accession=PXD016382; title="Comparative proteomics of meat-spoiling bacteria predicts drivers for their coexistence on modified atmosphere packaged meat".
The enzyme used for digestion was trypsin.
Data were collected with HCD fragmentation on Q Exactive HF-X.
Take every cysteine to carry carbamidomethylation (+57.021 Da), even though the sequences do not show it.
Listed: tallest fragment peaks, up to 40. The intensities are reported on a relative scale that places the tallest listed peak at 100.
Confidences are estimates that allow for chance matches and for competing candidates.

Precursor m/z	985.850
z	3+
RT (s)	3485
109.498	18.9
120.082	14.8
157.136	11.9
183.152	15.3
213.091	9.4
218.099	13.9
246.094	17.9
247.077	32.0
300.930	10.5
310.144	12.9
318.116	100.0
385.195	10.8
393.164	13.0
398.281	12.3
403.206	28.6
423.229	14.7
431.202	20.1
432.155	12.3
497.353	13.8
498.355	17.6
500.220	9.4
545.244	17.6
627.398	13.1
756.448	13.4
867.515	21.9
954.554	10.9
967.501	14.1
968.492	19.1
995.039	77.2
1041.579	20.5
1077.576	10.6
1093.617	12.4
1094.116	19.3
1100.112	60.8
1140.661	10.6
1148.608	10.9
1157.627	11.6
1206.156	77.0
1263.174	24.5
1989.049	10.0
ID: MDAINPDPIPQAYFLEVSSPGAERPLK, 0.90
PTMs: none
Theoretical neutral mass: 2954.4848 Da
Bond coverage: 11 of 26
Source protein: Ribosome maturation factor RimP (rimP, A0AAW9JNE5)
Location: 63-89
Peaks accounted for: 318.116 [b3], 995.039 [y18^2], 1206.156 [y22^2], 1100.112 [y20^2], 247.077 [b2], 403.206 [a4], 1263.174 [y23^2], 867.515 [y8], 1041.579 [y10], 431.202 [b4], 545.244 [b5], 120.082 [F immonium], 423.229 [internal PDPI], 310.144 [internal PDP], 1157.627 [y21^2], 1148.608 [y21-18^2], 954.554 [y9], 1140.661 [y11], 1989.049 [y18], 213.091 [internal PD]